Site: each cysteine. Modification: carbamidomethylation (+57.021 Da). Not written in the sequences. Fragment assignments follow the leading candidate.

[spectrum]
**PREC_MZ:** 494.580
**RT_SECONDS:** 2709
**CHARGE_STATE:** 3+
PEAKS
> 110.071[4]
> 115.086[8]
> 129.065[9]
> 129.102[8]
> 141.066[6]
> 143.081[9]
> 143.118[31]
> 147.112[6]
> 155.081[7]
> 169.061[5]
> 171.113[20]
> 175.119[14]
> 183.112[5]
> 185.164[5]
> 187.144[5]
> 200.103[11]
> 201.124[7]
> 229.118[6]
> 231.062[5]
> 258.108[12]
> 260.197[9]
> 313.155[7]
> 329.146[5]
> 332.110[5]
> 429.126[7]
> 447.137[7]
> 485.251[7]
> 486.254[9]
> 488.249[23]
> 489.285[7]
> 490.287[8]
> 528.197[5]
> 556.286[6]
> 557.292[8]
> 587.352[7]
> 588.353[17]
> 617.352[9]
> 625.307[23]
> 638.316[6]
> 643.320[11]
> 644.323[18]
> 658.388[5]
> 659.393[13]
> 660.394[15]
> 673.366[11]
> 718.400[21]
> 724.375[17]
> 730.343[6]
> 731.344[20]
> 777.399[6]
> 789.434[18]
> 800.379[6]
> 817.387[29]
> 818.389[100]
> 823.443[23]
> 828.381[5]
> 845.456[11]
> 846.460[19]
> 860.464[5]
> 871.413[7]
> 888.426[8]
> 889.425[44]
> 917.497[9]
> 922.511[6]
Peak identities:
| m/z | ion |
|---|---|
| 488.249 | y(4)+ |
| 625.307 | y(5)+ |
| 823.443 | y(7)+ |
| 724.375 | y(6)+ |
| 175.119 | y(1)+ |
| 313.155 | y(5)++ |
| 201.124 | a(2)+ |
| 229.118 | b(2)+ |
| 922.511 | y(8)+ |
| 110.071 | imm. H |
Peptide call: IDDDTVVVHPSER
Match probability: 0.99
Modified residues: none; Theoretical neutral mass: 1480.7158 Da; Intensity explained: 17%; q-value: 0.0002; Neutral mass: 1480.718 Da; Stretches of unproven order: I1-D2, D3-T5, P10-E12
Probably co-isolated: AGAATEVELK (2+, m/z 494.77): b(2)+ 129.065, y(1)+ 147.112, b(3)+ 200.103, y(2)+ 260.197, y(5)+ 617.352, y(6)+ 718.400, y(7)+ 789.434, y(9)+ 917.497

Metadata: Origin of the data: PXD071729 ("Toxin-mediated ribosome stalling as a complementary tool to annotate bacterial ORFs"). The sample is from Mycobacterium tuberculosis H37Rv. Protease: trypsin. The measurements were made on Orbitrap Eclipse.